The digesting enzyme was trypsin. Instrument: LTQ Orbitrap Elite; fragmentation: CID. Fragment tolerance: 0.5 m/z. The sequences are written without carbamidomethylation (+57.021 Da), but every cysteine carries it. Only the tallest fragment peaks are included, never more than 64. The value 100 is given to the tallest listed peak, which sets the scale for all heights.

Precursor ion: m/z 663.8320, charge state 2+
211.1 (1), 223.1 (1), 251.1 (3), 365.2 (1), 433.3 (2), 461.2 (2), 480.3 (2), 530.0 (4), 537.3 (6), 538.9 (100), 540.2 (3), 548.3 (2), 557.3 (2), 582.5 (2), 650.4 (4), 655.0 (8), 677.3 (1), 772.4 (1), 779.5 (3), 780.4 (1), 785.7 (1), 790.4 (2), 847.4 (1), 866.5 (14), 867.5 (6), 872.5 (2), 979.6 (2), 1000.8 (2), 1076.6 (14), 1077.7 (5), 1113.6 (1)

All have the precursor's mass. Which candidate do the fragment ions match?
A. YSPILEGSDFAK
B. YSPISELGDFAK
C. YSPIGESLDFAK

It is B, YSPISELGDFAK.

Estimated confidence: secure
Fragment annotation: 223.1 (a_2) | 251.1 (b_2) | 365.2 (y_3) | 480.3 (y_4) | 530.0 (y_10-H2O^2+) | 537.3 (y_5) | 538.9 (y_10^2+) | 548.3 (b_5) | 650.4 (y_6) | 655.0 (parent-H2O^2+) | 677.3 (b_6) | 772.4 (b_7-H2O) | 779.5 (y_7) | 780.4 (y_7 M+1) | 790.4 (b_7) | 866.5 (y_8) | 867.5 (y_8 M+1) | 1076.6 (y_10) | 1077.7 (y_10 M+1)